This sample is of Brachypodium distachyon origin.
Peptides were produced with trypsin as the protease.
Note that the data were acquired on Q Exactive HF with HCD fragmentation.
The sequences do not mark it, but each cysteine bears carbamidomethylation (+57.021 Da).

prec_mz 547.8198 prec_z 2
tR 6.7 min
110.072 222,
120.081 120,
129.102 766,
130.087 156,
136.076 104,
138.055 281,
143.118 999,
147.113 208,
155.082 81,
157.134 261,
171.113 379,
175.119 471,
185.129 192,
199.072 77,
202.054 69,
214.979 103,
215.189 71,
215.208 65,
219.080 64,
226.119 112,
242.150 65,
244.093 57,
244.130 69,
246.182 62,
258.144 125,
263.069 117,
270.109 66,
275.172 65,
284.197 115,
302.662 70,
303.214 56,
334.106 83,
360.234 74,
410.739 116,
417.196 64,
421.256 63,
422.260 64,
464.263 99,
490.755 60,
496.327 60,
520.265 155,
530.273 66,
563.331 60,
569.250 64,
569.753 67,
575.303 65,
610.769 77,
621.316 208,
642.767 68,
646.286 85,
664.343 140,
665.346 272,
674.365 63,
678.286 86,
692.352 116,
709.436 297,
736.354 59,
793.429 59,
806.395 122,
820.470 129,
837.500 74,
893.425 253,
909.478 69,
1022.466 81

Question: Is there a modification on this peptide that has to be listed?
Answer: None to report.

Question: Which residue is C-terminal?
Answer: Residue: lysine (K).

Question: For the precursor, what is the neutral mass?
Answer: By the relation M = (m/z − 1.00728) × 2, M is 1093.625 Da.

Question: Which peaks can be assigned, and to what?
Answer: 129.102 = y(1)-H2O; 709.436 = y(7); 110.072 = immonium H; 147.113 = y(1); 130.087 = y(1)-NH3; 820.470 = y(8)-NH3; 258.144 = b(3); 410.739 = y(8)-NH3++; 837.500 = y(8); 246.182 = y(2); 496.327 = y(4)

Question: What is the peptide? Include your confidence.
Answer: SGLQGGVHIVK
Confidence in the match: 99%
Probably mixed in: GILAM(+15.99)DESNATCGKR, charge 3, m/z 546.93; its peaks: 171.113 = b(2); 175.119 = y(1); 284.197 = b(3); 303.214 = y(2); 360.234 = y(3); 520.265 = y(4); 621.316 = y(5); 692.352 = y(6); 806.395 = y(7); 893.425 = y(8); 1022.466 = y(9)